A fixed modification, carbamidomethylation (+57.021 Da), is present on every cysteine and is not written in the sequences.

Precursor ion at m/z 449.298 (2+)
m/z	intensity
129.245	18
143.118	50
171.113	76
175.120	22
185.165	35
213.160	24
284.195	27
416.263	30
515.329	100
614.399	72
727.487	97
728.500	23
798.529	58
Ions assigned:
y1 +R 175.120
y3 +LQ 416.263
y4 +V 515.329
y5 +V 614.399
y6 +L 727.487
y7 +A 798.529
b2 +VA 171.113
b3 +L 284.195
a2 143.118
LV-28 internal 185.165
LV internal 213.160
Top candidate: VALVVLQR - 0.99
Modifications: none
Monoisotopic mass: 896.5807 Da
Intensity explained: 94%
Backbone bonds with an ion: 6 of 7
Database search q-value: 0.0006
Measured neutral mass: 896.581 Da
Residues whose order the peaks leave open: L6-Q7

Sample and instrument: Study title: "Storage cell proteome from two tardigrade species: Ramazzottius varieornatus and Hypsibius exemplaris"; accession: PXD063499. The study covers Ramazzottius varieornatus and Hypsibius exemplaris. Experimental condition: material: storage cells; treatment: starved 48 h. The enzyme used for digestion was trypsin. Fragmentation: HCD; instrument: Orbitrap Exploris 480.